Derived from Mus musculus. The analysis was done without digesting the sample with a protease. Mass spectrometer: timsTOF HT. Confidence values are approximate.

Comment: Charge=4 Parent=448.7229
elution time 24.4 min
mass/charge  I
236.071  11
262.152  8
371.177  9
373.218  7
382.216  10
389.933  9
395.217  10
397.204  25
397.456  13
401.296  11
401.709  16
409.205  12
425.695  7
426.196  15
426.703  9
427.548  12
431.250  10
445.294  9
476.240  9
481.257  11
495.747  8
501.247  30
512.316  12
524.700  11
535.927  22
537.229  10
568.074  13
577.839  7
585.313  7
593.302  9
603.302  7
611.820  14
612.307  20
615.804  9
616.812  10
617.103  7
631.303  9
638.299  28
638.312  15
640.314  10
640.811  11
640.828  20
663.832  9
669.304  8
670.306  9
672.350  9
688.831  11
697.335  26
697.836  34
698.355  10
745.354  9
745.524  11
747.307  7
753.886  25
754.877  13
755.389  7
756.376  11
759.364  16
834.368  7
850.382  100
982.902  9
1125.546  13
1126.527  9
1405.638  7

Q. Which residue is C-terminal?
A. Tyrosine [Y].

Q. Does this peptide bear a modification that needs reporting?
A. No modification to report.

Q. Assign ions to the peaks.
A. y3 +YRY 501.247, y4 +H 638.299, y6 +PD 850.382, y6++ 425.695, y8 +FK 1125.546, y10++ +GP 640.314, y11++ +N 697.335, y10-H2O++ 631.303, y10++ M+1 640.811, y11++ M+1 697.836

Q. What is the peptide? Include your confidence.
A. GMPINGPFKPDHYRY (confidence 99%)

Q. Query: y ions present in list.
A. y3, y4, y6, y8, y10 and y11.